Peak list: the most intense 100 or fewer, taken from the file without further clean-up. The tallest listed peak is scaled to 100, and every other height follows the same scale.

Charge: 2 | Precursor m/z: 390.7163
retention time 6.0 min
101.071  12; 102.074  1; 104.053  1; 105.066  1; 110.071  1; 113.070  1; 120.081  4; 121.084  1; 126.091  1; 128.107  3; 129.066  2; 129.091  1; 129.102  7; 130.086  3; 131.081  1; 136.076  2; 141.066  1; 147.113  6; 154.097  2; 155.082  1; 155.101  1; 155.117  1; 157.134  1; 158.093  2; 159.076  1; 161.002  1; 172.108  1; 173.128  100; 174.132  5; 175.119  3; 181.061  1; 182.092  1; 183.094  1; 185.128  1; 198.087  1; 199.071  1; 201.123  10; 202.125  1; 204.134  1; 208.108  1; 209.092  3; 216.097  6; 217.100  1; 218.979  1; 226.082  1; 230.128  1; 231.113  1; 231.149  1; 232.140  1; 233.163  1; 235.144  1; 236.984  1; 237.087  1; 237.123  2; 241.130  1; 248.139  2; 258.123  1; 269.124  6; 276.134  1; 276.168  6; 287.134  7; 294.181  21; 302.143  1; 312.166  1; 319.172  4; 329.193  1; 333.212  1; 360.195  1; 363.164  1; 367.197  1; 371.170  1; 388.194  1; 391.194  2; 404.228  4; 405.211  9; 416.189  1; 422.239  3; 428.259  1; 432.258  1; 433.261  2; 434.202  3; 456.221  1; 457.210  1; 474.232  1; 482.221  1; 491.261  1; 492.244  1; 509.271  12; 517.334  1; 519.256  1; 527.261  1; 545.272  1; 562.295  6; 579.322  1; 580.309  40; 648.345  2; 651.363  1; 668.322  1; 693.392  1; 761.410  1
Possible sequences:
  SLASQFK, confident, 99%
Modified residues: none
Elemental formula: C35H57N9O11
Monoisotopic mass: 779.4178 Da
Share of listed intensity explained: 80%
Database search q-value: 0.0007
Precursor neutral mass: 779.418 Da
Assignments: Imm-Q (101.071); Imm-Q 13C (102.074); Imm-F (120.081); Imm-F 13C (121.084); y1-H2O (129.102); y1-NH3 (130.086); internal AS-CO (131.081); internal AS-H2O (141.066); y1 (147.113); internal LA-CO (157.134); internal AS (159.076); a2 (173.128); a2 13C (174.132); internal LA (185.128); internal SQ-H2O (198.087); b2 (201.123); b2 13C (202.125); internal SQ (216.097); internal SQ 13C (217.100); internal QF-CO (248.139); internal ASQ-H2O (269.124); internal QF (276.134); y2-H2O (276.168); internal ASQ (287.134); y2 (294.181); internal SQF (363.164); y3-H2O (404.228); y3-NH3 (405.211); y3 (422.239); internal ASQF (434.202); y4-H2O (491.261); y4-NH3 (492.244); y4 (509.271); y5-H2O (562.295); y5 (580.309); y6 (693.392)

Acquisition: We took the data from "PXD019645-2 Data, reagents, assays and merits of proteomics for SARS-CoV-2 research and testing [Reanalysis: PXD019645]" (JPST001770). The protease here was trypsin. Which instrument? Orbitrap Fusion Lumos.